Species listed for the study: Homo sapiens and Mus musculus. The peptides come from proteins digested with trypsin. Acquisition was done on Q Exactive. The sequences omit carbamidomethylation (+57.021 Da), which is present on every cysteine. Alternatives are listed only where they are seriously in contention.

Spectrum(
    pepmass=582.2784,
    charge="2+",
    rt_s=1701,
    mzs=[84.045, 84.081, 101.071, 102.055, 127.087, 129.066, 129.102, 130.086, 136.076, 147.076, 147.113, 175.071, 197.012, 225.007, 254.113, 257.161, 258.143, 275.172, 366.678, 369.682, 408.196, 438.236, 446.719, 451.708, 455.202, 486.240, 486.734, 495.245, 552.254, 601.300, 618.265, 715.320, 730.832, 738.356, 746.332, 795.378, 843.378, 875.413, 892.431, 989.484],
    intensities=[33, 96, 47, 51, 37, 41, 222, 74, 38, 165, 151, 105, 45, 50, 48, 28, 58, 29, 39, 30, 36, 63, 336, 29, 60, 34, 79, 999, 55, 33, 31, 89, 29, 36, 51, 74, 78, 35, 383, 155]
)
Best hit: SSPPGHYYQK
Match probability: 99%
PTMs: none; Molecular formula: C53H74N14O16; Calculated monoisotopic mass: 1162.5407 Da; Mass error: +1.3 ppm; Share of listed intensity explained: 87%; Bonds covered: 8 of 9; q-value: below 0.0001; Precursor neutral mass: 1162.542 Da; Order not shown by the fragments: none
Ions assigned: immonium Q-NH3 at 84.045; immonium K-NH3 at 84.081; immonium Q at 101.071; y1-H2O at 129.102; y1-NH3 at 130.086; immonium Y at 136.076; a2 at 147.076; y1 at 147.113; b2 at 175.071; b3-H2O at 254.113; y2-H2O at 257.161; y2-NH3 at 258.143; y2 at 275.172; y5 2+ at 369.682; y3 at 438.236; y7 2+ at 446.719; internal PGHY at 455.202; y8-NH3 2+ at 486.734; y8 2+ at 495.245; internal PPGHY at 552.254; y4 at 601.300; internal PGHYY at 618.265; internal PPGHYY at 715.320; y5 at 738.356; y6 at 795.378; y7-NH3 at 875.413; y7 at 892.431; y8 at 989.484